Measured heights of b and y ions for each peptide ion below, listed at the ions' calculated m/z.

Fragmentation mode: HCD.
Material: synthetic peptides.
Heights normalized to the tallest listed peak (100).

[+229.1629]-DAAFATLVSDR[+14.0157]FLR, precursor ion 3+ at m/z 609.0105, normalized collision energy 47
175.119 <58> y1
288.203 <7> y2
303.198 <25> y4 2+
345.197 <33> b1
360.711 <2> y5 2+
404.227 <2> y6 2+
416.234 <43> b2
435.271 <12> y3
453.761 <2> y7 2+
487.271 <100> b3
510.303 <2> y8 2+
596.346 <1> y10 2+
605.388 <4> y4
634.340 <68> b4
695.880 <2> b11 2+
705.377 <37> b5
740.917 <3> y13 2+
806.425 <17> b6
807.447 <6> y6
919.509 <2> b7
1019.600 <1> y8

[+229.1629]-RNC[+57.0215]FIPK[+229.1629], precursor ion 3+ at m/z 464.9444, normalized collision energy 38
193.639 <4> b1 2+
237.168 <16> y2 2+
250.661 <6> b2 2+
330.676 <18> b3 2+
376.276 <34> y1
386.271 <4> b1
404.210 <30> b4 2+
447.259 <16> y5 2+
460.752 <11> b5 2+
473.328 <100> y2
500.314 <7> b2
509.279 <2> b6 2+
586.413 <4> y3
660.345 <2> b3
807.413 <9> b4
893.512 <5> y5
920.497 <4> b5

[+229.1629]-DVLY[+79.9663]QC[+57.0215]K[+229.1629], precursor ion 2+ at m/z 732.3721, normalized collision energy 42
345.197 <100> b1
376.276 <41> y1
444.266 <51> b2
536.306 <23> y2
557.350 <37> b3
664.365 <13> y3
800.379 <11> b4
907.395 <6> y4
928.438 <3> b5
1020.479 <3> y5
1119.547 <3> y6

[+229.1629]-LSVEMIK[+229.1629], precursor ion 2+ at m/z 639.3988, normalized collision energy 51
343.254 <93> b1
376.276 <52> y1
430.286 <100> b2
489.360 <14> y2
529.355 <27> b3
620.400 <7> y3
658.397 <44> b4
749.443 <3> y4
789.438 <5> b5

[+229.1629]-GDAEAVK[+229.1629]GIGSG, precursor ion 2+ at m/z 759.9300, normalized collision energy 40
163.071 <2> y2
220.093 <2> y3
287.192 <15> b1
402.219 <100> b2
473.256 <25> b3
565.335 <42> b7 2+
593.845 <67> b8 2+
602.298 <76> b4
650.387 <20> b9 2+
673.335 <90> b5
678.898 <13> b10 2+
722.414 <5> b11 2+
747.456 <39> y6
772.404 <51> b6
846.525 <11> y7
917.562 <14> y8
1046.604 <4> y9
1117.641 <14> y10
1129.662 <1> b7
1232.668 <2> y11

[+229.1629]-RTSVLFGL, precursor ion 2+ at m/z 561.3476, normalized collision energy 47
132.102 <80> y1
189.123 <73> y2
336.192 <8> y3
337.213 <75> b4 2+
386.271 <30> b1
393.755 <66> b5 2+
467.290 <10> b6 2+
487.319 <8> b2
495.800 <6> b7 2+
574.351 <54> b3
673.419 <100> b4
786.503 <39> b5
933.572 <4> b6
990.593 <1> b7

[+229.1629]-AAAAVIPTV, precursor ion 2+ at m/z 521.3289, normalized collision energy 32
219.134 <14> y2
301.207 <2> b1
316.187 <65> y3
372.244 <3> b2
429.271 <2> y4
443.282 <7> b3
514.319 <34> b4
613.387 <100> b5
726.471 <59> b6

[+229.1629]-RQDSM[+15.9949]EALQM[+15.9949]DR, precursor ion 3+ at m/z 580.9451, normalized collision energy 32
175.119 <35> y1
193.639 <1> b1 2+
257.669 <2> b2 2+
290.146 <3> y2
315.182 <100> b3 2+
339.666 <2> y5 2+
358.698 <6> b4 2+
432.216 <5> b5 2+
437.181 <3> y3
496.737 <12> b6 2+
532.256 <17> b7 2+
565.240 <10> y4
588.798 <12> b8 2+
629.357 <2> b3
652.827 <13> b9 2+
678.324 <11> y5
726.345 <3> b10 2+
749.361 <9> y6
783.858 <10> b11 2+
878.404 <5> y7
1112.471 <7> y9

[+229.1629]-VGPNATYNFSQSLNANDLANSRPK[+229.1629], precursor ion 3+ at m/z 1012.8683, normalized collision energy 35
315.218 <3> y3 2+
329.239 <79> b1
358.734 <10> y4 2+
376.276 <79> y1
386.260 <45> b2
415.756 <7> y5 2+
451.274 <10> y6 2+
473.328 <100> y2
507.816 <93> y7 2+
565.330 <7> y8 2+
597.356 <41> b4
622.351 <7> y9 2+
629.430 <7> y3
657.870 <10> y10 2+
668.393 <59> b5
714.891 <17> y11 2+
716.462 <17> y4
769.441 <90> b6
771.433 <14> y12 2+
814.950 <10> y13 2+
830.505 <21> y5
878.979 <7> y14 2+
901.542 <38> y6
922.495 <10> y15 2+
932.504 <55> b7
996.029 <10> y16 2+
1014.626 <76> y7
1046.547 <97> b8
1053.051 <7> y17 2+
1129.653 <28> y8
1134.582 <7> y18 2+
1193.615 <38> b9
1243.696 <48> y9
1280.647 <31> b10
1282.638 <7> b22 2+
1314.733 <45> y10
1354.683 <10> y23 2+
1408.706 <14> b11
1428.776 <62> y11
1495.738 <10> b12
1541.860 <21> y12
1608.822 <3> b13
1628.892 <34> y13
1722.865 <3> b14
1756.950 <10> y14
1843.982 <17> y15
1991.051 <7> y16

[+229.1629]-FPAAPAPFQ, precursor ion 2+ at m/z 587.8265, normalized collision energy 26
147.076 <34> y1
294.145 <8> y2
377.239 <7> b1
391.198 <50> y3
545.328 <7> b3
559.287 <9> y5
616.366 <35> b4
713.418 <4> b5
784.456 <100> b6
1028.577 <20> b8

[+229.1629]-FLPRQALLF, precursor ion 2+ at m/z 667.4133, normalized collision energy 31
166.086 <9> y1
279.170 <14> y2
372.242 <14> b4 2+
377.239 <22> b1
471.790 <11> b6 2+
490.323 <35> b2
528.332 <51> b7 2+
584.874 <100> b8 2+
743.477 <6> b4
844.504 <41> y7
942.572 <6> b6
957.588 <26> y8
1055.656 <19> b7
1168.740 <6> b8

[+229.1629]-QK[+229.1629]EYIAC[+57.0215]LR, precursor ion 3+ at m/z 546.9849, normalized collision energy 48
175.119 <100> y1
288.203 <17> y2
358.229 <29> b1
422.768 <81> b3 2+
448.234 <8> y3
504.300 <65> b4 2+
519.271 <16> y4
560.842 <21> b5 2+
596.361 <10> b6 2+
632.355 <8> y5
641.363 <4> y8 2+
676.376 <1> b7 2+
795.418 <14> y6
844.529 <3> b3
924.461 <6> y7
1007.593 <3> b4